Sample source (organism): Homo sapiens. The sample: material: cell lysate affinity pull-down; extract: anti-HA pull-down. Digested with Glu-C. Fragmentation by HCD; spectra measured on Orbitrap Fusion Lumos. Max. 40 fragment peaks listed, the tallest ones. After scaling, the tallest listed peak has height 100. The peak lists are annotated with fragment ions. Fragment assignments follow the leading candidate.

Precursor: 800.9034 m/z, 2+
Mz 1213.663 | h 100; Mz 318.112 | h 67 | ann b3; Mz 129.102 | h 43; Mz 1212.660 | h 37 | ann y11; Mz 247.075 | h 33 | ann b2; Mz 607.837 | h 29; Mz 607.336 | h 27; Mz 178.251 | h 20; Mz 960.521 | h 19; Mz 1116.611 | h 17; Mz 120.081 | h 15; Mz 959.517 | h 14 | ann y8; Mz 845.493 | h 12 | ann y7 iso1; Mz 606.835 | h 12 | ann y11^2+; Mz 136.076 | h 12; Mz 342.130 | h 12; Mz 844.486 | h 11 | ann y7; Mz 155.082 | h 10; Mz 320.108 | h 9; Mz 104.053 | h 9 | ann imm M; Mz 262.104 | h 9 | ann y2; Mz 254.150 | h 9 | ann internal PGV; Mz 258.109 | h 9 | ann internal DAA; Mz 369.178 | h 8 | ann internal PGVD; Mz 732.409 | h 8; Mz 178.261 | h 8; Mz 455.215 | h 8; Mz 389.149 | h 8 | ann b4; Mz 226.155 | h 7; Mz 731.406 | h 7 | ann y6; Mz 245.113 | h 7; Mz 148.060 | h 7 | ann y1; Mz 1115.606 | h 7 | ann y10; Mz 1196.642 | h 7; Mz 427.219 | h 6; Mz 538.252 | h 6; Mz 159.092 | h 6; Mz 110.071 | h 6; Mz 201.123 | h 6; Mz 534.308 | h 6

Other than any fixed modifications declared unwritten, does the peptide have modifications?
The answer is no.

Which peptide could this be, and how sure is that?
MDAAPGVDLSRILNE
Confidence: firm, 99%